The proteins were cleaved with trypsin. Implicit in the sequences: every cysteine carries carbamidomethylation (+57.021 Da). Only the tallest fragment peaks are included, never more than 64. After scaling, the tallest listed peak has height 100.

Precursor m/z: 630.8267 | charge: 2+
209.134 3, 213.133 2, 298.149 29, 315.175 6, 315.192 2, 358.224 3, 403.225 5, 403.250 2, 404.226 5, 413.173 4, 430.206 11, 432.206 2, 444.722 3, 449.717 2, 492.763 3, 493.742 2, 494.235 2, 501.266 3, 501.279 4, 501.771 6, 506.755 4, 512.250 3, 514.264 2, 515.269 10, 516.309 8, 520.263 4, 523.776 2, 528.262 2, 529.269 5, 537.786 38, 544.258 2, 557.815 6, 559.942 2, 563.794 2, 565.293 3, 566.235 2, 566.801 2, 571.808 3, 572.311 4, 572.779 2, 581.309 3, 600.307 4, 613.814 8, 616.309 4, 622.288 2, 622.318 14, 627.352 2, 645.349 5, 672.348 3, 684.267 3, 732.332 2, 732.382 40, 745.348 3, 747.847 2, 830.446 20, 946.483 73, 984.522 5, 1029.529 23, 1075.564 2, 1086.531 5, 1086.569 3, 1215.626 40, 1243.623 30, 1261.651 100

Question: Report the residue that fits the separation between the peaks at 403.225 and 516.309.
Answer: The residue matching the gap of 113.084 is leucine or isoleucine (L/I), residue mass 113.084.

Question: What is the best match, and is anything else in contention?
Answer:
1. WKDVSEIIDR, 0.99

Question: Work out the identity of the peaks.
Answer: 946.483 [y8] | 732.382 [y6] | 537.786 [y9^2+] | 298.149 [b2-NH3] | 622.318 [p-NH3^2+] | 430.206 [b3] | 516.309 [y4] | 315.175 [b2] | 529.269 [b4] | 403.225 [y3] | 1086.531 [b9] | 645.349 [y5] | 616.309 [b5] | 501.279 [a4] | 413.173 [b3-NH3] | 512.250 [b4-NH3] | 745.348 [b6] | 627.352 [y5-H2O]

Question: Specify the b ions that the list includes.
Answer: b2, b3, b4, b5, b6 and b9.

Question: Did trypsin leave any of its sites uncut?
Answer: missed=1; after K2.